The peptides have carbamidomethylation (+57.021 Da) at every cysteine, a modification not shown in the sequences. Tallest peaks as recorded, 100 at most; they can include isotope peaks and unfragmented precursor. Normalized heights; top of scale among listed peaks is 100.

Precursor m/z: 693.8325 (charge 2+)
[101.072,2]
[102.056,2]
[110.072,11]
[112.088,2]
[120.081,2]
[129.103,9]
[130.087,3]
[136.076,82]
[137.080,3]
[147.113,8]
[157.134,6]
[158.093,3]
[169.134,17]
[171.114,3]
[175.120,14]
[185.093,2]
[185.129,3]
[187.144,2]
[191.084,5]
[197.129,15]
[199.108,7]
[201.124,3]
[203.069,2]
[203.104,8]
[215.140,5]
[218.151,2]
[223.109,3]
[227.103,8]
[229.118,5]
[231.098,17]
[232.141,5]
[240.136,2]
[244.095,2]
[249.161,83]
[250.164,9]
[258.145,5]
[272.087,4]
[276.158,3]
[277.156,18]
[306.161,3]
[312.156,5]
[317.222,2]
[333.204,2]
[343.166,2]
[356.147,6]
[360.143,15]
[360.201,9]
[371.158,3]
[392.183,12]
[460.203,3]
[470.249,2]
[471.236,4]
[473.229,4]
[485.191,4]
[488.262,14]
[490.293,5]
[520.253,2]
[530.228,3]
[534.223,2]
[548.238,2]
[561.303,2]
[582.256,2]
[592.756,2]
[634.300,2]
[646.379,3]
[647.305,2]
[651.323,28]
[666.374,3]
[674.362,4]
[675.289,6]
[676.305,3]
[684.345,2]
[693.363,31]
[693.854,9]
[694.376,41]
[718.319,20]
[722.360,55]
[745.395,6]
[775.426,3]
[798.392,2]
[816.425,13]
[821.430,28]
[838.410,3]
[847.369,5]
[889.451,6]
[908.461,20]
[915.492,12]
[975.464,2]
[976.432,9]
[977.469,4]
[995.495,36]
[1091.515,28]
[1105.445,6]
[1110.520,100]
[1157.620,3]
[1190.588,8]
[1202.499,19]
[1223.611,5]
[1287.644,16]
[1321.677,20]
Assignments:
175.120: y1+ +R
232.141: y2+ +G
360.201: y4+ +GA
488.262: y5+ +Q
651.323: y6+ +Y
722.360: y7+ +A
821.430: y8+ +V
908.461: y9+ +S
995.495: y10+ +S
1110.520: y11+ +D
1223.611: y12+ +I
277.156: b2+ +YI
392.183: b3+ +D
158.093: y1-NH3+
471.236: y5-NH3+
634.300: y6-NH3+
548.238: b5-H2O+
647.305: b6-H2O+
249.161: a2+
171.114: internal VA
201.124: internal ID-CO
203.069: internal DS
229.118: internal ID
240.136: internal SVA-H2O
258.145: internal SVA
101.072: imm. Q
112.088: imm. R-NH3
136.076: imm. Y
137.080: imm. Y isotope
250.164: a2+ isotope
Peptide: YIDSSVAYQGAGR (0.90)
Modified residues: none
Formula: C60H91N17O21
Monoisotopic mass: 1385.6575 Da
Share of listed intensity explained: 53%
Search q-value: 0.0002
From protein: Thymidylate kinase (tmk1, A0ABY3Z2K3)
Protein positions: 606-618
Order not shown by the fragments: G10-A11

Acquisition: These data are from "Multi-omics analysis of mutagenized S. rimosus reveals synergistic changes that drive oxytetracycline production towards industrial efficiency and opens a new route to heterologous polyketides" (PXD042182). The sample was taken from Streptomyces rimosus subsp. rimosus. Sample details: material: cells. The digesting enzyme was trypsin. Spectra from Q Exactive HF. Multiply charged fragments may be listed at their singly charged m/z, since the data were charge-deconvoluted.